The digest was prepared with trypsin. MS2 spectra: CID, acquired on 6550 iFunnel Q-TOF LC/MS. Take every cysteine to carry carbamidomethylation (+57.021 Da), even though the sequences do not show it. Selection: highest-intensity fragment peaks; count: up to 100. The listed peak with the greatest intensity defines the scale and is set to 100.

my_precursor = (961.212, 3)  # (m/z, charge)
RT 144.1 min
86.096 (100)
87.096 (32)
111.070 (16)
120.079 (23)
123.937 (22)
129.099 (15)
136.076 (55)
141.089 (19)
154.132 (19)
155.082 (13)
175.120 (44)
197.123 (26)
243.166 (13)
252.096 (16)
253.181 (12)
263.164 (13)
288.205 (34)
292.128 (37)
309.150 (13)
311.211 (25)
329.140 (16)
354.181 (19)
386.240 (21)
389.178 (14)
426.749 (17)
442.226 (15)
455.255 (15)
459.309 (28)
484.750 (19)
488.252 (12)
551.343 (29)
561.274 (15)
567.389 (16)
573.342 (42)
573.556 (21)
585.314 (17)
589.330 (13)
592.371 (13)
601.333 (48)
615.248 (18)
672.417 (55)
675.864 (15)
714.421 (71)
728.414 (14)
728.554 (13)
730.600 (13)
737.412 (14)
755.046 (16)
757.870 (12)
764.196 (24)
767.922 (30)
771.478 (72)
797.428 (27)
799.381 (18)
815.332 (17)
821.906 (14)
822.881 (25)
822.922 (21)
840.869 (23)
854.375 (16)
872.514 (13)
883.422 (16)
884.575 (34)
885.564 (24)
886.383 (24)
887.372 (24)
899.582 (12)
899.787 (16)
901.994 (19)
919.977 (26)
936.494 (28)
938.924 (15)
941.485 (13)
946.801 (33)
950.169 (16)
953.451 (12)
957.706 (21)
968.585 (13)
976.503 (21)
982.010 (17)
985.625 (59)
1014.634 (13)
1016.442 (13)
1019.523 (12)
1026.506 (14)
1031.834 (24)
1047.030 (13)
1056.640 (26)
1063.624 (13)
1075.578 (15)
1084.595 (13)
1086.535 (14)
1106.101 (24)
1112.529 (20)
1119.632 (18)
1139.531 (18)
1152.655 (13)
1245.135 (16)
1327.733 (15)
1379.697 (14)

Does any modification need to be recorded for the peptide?
The answer is yes: carbamylation on K24.

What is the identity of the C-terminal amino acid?
Arginine (R)

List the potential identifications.
GAYPVLIIAEDIEQEALATLVVNK(carb)LR (confidence 0.90)

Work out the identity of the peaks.
86.10 is immonium L/I | 136.08 is immonium Y | 175.12 is y1+ | 288.21 is y2+ | 292.13 is b3+ | 386.24 is y6++ | 389.18 is b4+ | 459.31 is y3+ | 488.25 is b5+ | 573.34 is y4+ | 601.33 is b6+ | 672.42 is y5+ | 714.42 is b7+ | 771.48 is y6+ | 884.58 is y7+ | 968.59 is y8-NH3+ | 985.63 is y8+ | 1056.64 is y9+ | 1075.58 is y19-H2O++ | 1084.60 is y19++

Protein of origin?
Chaperonin 60 subunit beta 2 (L484_005071, W9RVQ7, Morus notabilis), residues 300 to 325.

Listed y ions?
y1, y2, y3, y4, y5, y6, y7, y8, y9 and y19.

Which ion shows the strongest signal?
At m/z 86.096 the ion is immonium L/I, which denotes the immonium ion of leucine or isoleucine.